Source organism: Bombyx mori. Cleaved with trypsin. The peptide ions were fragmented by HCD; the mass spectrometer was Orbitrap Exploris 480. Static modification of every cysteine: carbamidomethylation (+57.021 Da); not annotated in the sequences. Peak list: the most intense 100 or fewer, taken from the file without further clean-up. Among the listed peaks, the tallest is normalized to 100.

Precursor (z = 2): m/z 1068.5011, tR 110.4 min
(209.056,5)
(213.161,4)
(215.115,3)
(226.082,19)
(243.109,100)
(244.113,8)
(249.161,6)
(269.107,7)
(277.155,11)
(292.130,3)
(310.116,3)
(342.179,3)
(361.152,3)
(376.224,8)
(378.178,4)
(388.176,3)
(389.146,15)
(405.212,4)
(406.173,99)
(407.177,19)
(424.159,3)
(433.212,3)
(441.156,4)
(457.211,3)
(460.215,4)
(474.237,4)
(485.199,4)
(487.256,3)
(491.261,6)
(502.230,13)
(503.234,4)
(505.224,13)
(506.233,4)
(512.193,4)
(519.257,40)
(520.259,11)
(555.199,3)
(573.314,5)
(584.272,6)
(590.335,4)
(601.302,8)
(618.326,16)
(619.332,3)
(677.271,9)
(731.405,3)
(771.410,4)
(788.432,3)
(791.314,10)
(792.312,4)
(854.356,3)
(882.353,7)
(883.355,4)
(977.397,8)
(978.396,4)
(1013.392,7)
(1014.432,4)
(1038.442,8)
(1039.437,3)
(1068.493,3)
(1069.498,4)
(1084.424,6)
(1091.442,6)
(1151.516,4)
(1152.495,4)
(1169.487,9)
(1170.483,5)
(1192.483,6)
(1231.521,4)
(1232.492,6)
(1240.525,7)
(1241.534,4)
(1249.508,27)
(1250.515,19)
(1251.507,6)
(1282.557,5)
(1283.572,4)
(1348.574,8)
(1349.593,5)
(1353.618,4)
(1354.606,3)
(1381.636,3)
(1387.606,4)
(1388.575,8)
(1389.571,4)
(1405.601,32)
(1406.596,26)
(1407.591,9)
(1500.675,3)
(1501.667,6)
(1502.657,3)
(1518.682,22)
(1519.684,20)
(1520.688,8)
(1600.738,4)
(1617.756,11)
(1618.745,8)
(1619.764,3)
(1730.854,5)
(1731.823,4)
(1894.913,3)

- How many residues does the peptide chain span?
  A total of 19 residues.

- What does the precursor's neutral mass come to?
  It comes to 2134.988 Da, via (m/z − 1.00728) × 2.

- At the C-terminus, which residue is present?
  The residue is phenylalanine (F).

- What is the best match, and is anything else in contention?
  NQYLVLGVGTNWNGDHMAF (confidence 0.99)

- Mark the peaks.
  505.224: y4; 677.271: y6; 791.314: y7; 977.397: y8; 1091.442: y9; 1192.483: y10; 1249.508: y11; 1348.574: y12; 1405.601: y13; 1518.682: y14; 1617.756: y15; 1730.854: y16; 243.109: b2; 406.173: b3; 519.257: b4; 618.326: b5; 731.405: b6; 788.432: b7; 1232.492: y11-NH3; 1388.575: y13-NH3; 1500.675: y14-H2O; 1501.667: y14-NH3; 1600.738: y15-NH3; 226.082: b2-NH3; 389.146: b3-NH3; 502.230: b4-NH3; 601.302: b5-NH3; 771.410: b7-NH3; 215.115: a2; 378.178: a3; 491.261: a4; 590.335: a5; 213.161: LV internal; 249.161: YL-CO internal; 269.107: HM internal; 277.155: YL internal; 292.130: QY internal; 310.116: GDH internal; 376.224: YLV internal; 405.212: QYL internal; 424.159: NGDH internal; 441.156: GDHM internal; 244.113: b2+i; 407.177: b3+i; 503.234: b4-NH3+i; 520.259: b4+i; 619.332: b5+i; 792.312: y7+i; 978.396: y8+i; 1250.515: y11+i; 1389.571: y13-NH3+i; 1406.596: y13+i; 1407.591: y13+2i; 1519.684: y14+i; 1520.688: y14+2i

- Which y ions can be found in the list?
  y4, y6, y7, y8, y9, y10, y11, y12, y13, y14, y15 and y16.